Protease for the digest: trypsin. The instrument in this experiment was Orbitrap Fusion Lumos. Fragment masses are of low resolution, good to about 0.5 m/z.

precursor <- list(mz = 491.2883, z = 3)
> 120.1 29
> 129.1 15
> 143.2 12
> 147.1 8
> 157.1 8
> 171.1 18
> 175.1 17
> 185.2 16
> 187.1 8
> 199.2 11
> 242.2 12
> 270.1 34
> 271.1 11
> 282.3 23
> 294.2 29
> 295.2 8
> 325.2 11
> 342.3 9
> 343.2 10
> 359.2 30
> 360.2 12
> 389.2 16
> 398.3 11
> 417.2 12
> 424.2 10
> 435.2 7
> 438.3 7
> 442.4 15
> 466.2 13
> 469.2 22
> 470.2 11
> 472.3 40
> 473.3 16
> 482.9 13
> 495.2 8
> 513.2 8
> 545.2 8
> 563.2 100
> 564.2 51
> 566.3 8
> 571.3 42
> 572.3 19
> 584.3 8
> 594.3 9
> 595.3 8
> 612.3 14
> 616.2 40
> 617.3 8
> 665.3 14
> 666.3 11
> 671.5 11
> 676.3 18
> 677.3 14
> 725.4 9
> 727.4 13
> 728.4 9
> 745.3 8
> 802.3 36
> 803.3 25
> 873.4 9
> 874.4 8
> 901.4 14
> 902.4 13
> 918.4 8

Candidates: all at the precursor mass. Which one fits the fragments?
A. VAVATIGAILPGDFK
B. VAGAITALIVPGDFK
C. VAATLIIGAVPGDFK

Candidate A. The number of matched b and y ions is 11 for A, 8 for B and 9 for C.

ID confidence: 99%
Peak labels: 147.1 -> y(1); 294.2 -> y(2); 466.2 -> y(4); 563.2 -> y(5); 282.3 -> y(5)(2+); 676.3 -> y(6); 566.3 -> y(11)(2+); 171.1 -> b(2); 270.1 -> b(3); 442.4 -> b(5); 612.3 -> b(7); 342.3 -> b(8)(2+); 129.1 -> y(1)-H2O; 545.2 -> y(5)-H2O; 424.2 -> b(5)-H2O; 594.3 -> b(7)-H2O; 143.2 -> a(2); 242.2 -> a(3); 120.1 -> immonium F